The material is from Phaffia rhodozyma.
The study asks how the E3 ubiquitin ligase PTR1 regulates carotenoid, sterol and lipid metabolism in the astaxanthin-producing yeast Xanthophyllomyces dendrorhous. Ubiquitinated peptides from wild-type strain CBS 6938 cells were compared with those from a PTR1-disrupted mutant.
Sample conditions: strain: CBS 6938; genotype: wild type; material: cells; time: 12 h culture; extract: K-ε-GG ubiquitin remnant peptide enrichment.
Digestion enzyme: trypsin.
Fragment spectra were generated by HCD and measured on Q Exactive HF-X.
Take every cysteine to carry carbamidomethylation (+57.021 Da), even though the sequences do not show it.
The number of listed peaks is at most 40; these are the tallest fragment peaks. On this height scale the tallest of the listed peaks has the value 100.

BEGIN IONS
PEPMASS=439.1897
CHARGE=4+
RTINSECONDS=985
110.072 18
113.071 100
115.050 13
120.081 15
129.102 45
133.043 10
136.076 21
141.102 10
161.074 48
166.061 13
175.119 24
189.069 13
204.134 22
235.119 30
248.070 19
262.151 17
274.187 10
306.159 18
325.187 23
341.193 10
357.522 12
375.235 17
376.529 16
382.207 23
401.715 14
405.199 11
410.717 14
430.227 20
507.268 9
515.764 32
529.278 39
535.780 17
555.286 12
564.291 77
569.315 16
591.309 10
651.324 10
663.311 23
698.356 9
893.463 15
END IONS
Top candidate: SCYK(gg)CNEEGHISR [firm]
Calculated monoisotopic mass: 1752.7308 Da
Precursor mass error: -0.6 ppm
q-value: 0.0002
From protein: Zinc knuckle domain protein (A0A0F7SHP6)
Position in protein: 46-58
Protein's organism: Phaffia rhodozyma
Precursor neutral mass: 1752.730 Da
Order not fixed by the main ion series: S1-C2, Y3-E7, G9-H10
Fragment annotation: y1 = 175.119 | y2 = 262.151 | y3 = 375.235 | y5 = 569.315 | y6 = 698.356 | b2 = 248.070 | y7-H2O^2+ = 405.199 | imm H = 110.072 | imm C(cam) = 133.043 | imm Y = 136.076